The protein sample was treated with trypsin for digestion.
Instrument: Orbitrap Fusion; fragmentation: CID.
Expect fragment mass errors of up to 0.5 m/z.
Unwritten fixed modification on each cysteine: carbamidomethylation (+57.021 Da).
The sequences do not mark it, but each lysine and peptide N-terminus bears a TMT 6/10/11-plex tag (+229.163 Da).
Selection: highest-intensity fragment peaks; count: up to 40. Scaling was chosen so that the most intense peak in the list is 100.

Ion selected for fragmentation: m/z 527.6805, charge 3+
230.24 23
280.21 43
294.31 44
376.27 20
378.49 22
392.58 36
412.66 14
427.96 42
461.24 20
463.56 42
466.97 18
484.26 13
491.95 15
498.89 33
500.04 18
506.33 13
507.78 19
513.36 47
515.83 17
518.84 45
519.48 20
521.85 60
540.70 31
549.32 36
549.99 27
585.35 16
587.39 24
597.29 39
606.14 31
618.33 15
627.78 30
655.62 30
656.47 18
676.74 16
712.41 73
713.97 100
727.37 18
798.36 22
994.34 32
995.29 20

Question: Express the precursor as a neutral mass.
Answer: Neutral mass: 1580.020 Da; formula: (m/z − 1.00728) × 3.

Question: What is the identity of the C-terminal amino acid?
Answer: R (arginine).

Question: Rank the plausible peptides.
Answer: KPVAAATIVPR 99%

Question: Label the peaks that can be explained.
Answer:
y4	484.26
y5 +T	585.35
y7 +AA	727.37
y8 +A	798.36
y10 +PV	994.34
b1 +K	587.39
b1^2	294.31
b3^2 +PV	392.58
b4^2 +A	427.96
b5^2 +A	463.56
b6^2 +A	498.89
b7^2 +T	549.32
b8^2 +I	606.14
b9^2 +V	655.62
p-H2O^3	521.85
y10 isotope	995.29

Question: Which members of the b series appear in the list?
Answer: b1, b3, b4, b5, b6, b7, b8 and b9.

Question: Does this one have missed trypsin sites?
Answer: The peptide contains none.

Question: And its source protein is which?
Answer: NAC-alpha domain-containing protein 1 (NACAD, O15069), residues 578 to 588.